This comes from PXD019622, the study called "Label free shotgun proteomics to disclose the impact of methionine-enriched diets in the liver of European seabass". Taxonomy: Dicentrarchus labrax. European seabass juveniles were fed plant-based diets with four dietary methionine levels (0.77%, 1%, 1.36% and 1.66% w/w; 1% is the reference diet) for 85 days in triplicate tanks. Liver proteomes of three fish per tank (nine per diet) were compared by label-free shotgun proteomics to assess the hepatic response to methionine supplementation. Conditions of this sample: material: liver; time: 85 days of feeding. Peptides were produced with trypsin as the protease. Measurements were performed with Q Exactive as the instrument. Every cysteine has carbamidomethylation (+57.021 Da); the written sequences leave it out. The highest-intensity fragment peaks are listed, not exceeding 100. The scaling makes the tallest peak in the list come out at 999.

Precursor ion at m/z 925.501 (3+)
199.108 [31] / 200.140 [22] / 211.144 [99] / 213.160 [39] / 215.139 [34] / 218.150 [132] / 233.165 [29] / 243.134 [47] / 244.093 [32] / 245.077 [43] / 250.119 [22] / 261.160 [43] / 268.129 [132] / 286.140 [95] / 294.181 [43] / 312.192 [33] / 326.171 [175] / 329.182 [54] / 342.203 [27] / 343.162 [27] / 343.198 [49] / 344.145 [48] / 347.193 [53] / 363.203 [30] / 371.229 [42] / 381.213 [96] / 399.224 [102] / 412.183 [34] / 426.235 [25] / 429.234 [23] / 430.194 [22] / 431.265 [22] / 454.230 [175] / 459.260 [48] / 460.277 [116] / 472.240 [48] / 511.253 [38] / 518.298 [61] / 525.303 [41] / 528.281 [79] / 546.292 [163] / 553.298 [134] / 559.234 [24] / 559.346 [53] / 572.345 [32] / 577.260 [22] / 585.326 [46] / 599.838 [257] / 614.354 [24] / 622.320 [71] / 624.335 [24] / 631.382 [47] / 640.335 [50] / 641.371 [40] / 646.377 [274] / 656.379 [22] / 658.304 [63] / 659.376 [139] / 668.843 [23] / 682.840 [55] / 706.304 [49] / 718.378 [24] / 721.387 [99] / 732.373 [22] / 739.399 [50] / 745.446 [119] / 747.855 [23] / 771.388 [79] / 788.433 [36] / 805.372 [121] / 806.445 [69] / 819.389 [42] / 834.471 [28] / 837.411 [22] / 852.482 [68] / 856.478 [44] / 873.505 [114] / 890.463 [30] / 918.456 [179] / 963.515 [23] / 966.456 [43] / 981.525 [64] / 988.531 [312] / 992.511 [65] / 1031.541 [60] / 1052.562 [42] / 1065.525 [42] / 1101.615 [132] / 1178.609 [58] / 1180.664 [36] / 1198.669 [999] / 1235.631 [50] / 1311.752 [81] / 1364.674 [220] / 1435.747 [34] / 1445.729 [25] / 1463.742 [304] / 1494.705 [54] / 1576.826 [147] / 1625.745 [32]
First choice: SPTLFIFGEKDEVIPLDQVSVLEAK
Certainty: almost certain, 99%
Alternatives: nothing close
Mods: none | Calculated monoisotopic mass: 2773.4790 Da | Matched intensity: 77% | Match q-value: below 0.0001 | Precursor neutral mass: 2773.481 Da | Order taken from the database: S1-T3, G8-E9, K10-D11, A24-K25
Marked peaks: 1198.67 (y11), 988.53 (y9), 1463.74 (b13), 646.38 (y6), 599.84 (y11^2), 1364.67 (b12), 326.17 (internal-PLD), 454.23 (internal-PLDQ), 546.29 (b5), 1576.83 (b14), 659.38 (b6), 553.30 (internal-PLDQV), 1101.62 (y10), 218.15 (y2), 268.13 (b3-H2O), 745.45 (y7), 460.28 (y4), 873.51 (y8), 399.22 (b4), 211.14 (internal-IP), 381.21 (b4-H2O), 286.14 (b3), 1311.75 (y12), 528.28 (b5-H2O), 806.45 (b7), 992.51 (b9), 518.30 (a5), 682.84 (b12^2), 329.18 (y3-H2O), 347.19 (y3), 559.35 (y5), 640.34 (internal-PLDQVS), 1235.63 (b11), 472.24 (internal-KDEV), 459.26 (internal-PTLF), 344.15 (internal-DEV), 631.38 (a6), 243.13 (internal-LE), 856.48 (y8-NH3), 261.16 (internal-LF), 245.08 (internal-DE), 294.18 (internal-PTL-H2O), 371.23 (a4), 641.37 (b6-H2O), 213.16 (internal-VI), 1180.66 (y11-H2O), 788.43 (b7-H2O), 1435.75 (a13), 215.14 (internal-TL), 312.19 (internal-PTL), 244.09 (internal-DQ), 572.35 (internal-PTLFI), 199.11 (internal-PT), 233.17 (internal-LF-CO), 343.16 (internal-DQV), 342.20 (internal-EVI), 1445.73 (b13-H2O), 429.23 (internal-SVLE), 732.37 (b13^2), 200.14 (y2-H2O), 656.38 (y12^2), 430.19 (internal-GEKD)